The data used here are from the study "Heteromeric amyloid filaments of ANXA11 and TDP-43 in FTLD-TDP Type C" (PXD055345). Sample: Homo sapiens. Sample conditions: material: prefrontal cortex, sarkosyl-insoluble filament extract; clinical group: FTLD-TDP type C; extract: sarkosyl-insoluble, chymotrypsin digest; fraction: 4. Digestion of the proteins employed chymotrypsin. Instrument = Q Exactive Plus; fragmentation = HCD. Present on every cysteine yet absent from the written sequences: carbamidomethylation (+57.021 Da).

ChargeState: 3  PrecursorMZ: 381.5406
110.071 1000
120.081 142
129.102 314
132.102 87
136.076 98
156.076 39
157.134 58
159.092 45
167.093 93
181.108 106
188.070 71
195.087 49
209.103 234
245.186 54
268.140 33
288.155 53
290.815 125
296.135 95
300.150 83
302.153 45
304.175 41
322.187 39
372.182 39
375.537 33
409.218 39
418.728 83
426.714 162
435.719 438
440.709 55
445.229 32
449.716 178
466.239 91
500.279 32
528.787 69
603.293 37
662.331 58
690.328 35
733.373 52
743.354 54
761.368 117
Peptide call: HALSGHTGHIL (prob. 0.99)
Calculated mass: 1141.5992 Da
Intensity explained: 56%
Cleavages seen: 8 of 10
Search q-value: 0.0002
Protein's organism: Homo sapiens
Precursor neutral mass: 1141.600 Da
Residues the ladder does not order: H1-A2, T7-G8
Identified fragments:
imm. H: 110.07
y1: 132.10
GH-28 internal: 167.09
a2: 181.11
GH internal: 195.09
b2: 209.10
y2: 245.19
GHT internal: 296.14
b6^2: 302.15
b3-18: 304.18
b3: 322.19
b8-18^2: 372.18
precursor-18^3: 375.54
b4: 409.22
b9-18^2: 440.71
b9^2: 449.72
b5: 466.24
b6: 603.29
a8: 733.37
b8-18: 743.35
b8: 761.37